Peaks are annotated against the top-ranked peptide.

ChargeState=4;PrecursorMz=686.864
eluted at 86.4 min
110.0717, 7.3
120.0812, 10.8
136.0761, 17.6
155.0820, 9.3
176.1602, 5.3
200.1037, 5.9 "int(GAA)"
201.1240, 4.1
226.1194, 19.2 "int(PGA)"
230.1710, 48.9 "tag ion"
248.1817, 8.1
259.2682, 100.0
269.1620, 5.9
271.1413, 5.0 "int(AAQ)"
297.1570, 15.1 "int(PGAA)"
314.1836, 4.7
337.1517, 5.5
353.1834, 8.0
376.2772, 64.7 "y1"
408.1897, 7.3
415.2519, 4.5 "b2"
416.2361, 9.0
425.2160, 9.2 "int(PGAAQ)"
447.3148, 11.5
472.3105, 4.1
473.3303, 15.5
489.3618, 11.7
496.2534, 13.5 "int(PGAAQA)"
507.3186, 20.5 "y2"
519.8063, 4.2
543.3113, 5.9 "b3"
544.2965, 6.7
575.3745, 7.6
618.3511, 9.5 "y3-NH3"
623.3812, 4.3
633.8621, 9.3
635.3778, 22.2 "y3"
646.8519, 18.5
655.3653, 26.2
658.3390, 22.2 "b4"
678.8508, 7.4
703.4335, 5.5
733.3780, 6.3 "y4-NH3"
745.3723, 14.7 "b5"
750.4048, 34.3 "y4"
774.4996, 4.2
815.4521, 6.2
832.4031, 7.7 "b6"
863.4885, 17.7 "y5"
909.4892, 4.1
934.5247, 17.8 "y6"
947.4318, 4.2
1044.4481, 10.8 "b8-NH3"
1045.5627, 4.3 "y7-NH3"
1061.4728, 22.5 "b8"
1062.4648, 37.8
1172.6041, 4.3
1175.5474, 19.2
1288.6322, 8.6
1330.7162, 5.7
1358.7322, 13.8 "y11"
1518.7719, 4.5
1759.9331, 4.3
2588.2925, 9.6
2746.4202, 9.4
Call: [+229.1629]-ANQN[+0.9840]SSNDLLVPGAAQAIDQMK[+229.1629]
Certainty: 0.45
Lower-ranked matches: [+229.1629]-AN[+0.9840]QNSSNDLLVPGAAQAIDQMK[+229.1629] (prob. 0.45); [+229.1629]-ANQ[+0.9840]NSSNDLLVPGAAQAIDQMK[+229.1629] (prob. 0.10)
Too few site-determining ions to place the modification firmly.
Protein: Small, acid-soluble spore protein B (sspB, P04832)
Location: 2-23
Organism: Bacillus subtilis
Precursor neutral mass: 2743.427 Da

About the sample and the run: The sample was prepared from Bacillus subtilis PY79. Cleaved with trypsin. For these measurements the instrument was Orbitrap Fusion.